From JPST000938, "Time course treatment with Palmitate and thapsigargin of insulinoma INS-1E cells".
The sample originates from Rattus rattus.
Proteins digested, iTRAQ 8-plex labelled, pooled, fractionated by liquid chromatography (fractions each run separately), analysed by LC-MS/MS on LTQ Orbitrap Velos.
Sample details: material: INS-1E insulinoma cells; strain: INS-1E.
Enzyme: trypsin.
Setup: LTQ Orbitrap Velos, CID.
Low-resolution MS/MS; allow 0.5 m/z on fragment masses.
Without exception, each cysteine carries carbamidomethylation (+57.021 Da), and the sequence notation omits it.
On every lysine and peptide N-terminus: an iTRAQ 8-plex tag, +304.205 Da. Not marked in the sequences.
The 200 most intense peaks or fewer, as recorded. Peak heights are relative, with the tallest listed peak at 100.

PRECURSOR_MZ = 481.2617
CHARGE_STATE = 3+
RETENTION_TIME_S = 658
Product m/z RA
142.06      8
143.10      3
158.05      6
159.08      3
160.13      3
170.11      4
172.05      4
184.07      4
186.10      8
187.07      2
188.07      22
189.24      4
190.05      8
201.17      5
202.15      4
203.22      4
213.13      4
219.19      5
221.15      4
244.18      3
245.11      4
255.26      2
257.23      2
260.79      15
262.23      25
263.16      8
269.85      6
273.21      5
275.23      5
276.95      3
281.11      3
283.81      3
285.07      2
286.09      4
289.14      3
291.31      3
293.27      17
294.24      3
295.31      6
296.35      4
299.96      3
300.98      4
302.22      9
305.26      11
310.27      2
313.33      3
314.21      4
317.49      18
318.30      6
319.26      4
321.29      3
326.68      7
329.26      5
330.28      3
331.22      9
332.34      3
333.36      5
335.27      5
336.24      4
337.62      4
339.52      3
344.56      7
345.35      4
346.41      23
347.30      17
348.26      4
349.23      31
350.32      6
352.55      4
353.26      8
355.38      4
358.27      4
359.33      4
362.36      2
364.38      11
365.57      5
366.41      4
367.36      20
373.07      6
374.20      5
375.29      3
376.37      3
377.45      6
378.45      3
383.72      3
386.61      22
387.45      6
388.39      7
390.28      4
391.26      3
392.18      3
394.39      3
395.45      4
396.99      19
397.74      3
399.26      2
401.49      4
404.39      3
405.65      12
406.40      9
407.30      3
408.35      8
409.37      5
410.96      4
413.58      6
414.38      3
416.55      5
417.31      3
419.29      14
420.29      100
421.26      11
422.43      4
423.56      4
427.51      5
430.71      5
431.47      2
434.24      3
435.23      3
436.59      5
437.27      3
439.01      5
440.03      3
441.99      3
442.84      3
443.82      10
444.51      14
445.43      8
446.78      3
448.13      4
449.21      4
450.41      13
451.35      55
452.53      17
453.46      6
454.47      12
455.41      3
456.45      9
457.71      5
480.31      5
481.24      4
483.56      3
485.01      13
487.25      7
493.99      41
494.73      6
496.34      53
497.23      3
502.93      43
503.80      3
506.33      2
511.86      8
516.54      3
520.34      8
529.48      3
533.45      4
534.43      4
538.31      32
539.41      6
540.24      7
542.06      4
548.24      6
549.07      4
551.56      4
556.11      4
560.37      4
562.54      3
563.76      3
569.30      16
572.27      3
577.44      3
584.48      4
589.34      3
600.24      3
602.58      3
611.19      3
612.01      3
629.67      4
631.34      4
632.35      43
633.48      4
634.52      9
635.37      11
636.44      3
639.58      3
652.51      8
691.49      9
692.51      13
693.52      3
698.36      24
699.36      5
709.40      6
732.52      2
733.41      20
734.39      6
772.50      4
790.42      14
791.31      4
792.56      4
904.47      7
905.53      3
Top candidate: DPDTGNSK
Estimated probability: 0.99
PTMs: only the fixed ones; Calculated mass: 1440.7670 Da; Matched intensity: 34%; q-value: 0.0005; Protein: Splicing factor 3B subunit 4 (Sf3b4, Q6AYL5); Location: 135-142
Identified fragments:
346.41 y4-18^2
367.36 b4^2
405.65 y5^2
420.29 b1
421.26 b1 iso1
443.82 b6-18^2
451.35 y1
452.53 y1 iso1
454.47 y6-18^2
496.34 b7^2
502.93 y7-18^2
520.34 y2-18
538.31 y2
539.41 y2 iso1
632.35 b3
633.48 b3 iso1
635.37 y3-17
636.44 y3-17 iso1
652.51 y3
709.40 y4
733.41 b4
734.39 b4 iso1
790.42 b5
791.31 b5 iso1
904.47 b6
905.53 b6 iso1